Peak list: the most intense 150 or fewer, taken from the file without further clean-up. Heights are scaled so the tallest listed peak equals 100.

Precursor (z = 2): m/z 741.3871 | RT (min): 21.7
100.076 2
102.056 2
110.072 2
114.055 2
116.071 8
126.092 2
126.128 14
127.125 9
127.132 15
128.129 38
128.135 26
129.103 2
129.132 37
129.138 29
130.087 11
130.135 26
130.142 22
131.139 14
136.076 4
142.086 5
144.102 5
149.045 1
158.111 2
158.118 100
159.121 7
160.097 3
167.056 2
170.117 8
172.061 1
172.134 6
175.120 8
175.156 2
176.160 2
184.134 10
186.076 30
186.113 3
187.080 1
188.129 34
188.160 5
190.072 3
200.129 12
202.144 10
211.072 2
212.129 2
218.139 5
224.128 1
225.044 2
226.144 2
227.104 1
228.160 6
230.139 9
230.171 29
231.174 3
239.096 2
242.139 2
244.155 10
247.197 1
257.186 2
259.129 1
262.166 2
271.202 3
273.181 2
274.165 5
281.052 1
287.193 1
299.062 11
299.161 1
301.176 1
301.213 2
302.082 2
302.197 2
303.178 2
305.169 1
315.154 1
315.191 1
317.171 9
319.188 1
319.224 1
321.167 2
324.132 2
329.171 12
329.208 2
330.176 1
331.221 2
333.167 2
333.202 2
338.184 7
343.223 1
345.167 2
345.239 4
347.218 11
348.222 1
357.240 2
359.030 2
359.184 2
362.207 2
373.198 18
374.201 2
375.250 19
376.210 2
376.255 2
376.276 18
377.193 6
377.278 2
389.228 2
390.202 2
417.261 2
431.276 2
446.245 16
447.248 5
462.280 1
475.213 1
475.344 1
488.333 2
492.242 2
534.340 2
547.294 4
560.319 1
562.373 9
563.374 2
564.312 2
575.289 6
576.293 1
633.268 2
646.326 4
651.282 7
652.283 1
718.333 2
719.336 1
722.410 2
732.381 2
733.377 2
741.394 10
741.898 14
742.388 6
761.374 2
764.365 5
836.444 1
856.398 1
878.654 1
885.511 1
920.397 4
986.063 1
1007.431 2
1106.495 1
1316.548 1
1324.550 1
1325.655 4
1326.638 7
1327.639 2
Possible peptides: {"[TMT6plex]-TDEANC[Carbamidomethyl]SVK[TMT6plex]": "fairly confident"}
Mods: a TMT 6/10/11-plex tag on the N-terminus, carbamidomethylation on C6 and a TMT 6/10/11-plex tag on K9 | Calculated monoisotopic mass: 1480.7597 Da | Precursor error: -0.1 ppm | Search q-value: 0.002 | Protein: Basement membrane-specific heparan sulfate proteoglycan core protein (Hspg2, Q05793) | Location: 354-362 | Organism: Mus musculus
Ions assigned:
376.276,y1
475.344,y2
562.373,y3
722.410,y4
836.444,y5
331.221,b1
446.245,b2
575.289,b3
646.326,b4
920.397,b6
1007.431,b7
1106.495,b8
547.294,a3
732.381,precursor-H2O++
102.056,imm. E
230.171,whole tag
126.128,tag reporter
127.125,tag reporter
127.132,tag reporter
128.129,tag reporter
128.135,tag reporter
129.132,tag reporter
129.138,tag reporter
130.135,tag reporter
130.142,tag reporter
131.139,tag reporter
231.174,whole tag 13C
377.278,y1 13C
447.248,b2 13C
563.374,y3 13C
576.293,b3 13C

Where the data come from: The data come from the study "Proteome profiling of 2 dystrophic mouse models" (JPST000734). Organism of origin: Mus musculus. Experimental condition: strain: C57BL/6 background; material: tibialis anterior muscle; health: mixed: healthy and Duchenne muscular dystrophy models; multiplexed genotypes: wild type, mdx, mdx52 (3 mice each); fraction: IEF fraction 36. Cleavage enzyme: trypsin. Run on Q Exactive, fragmented with HCD.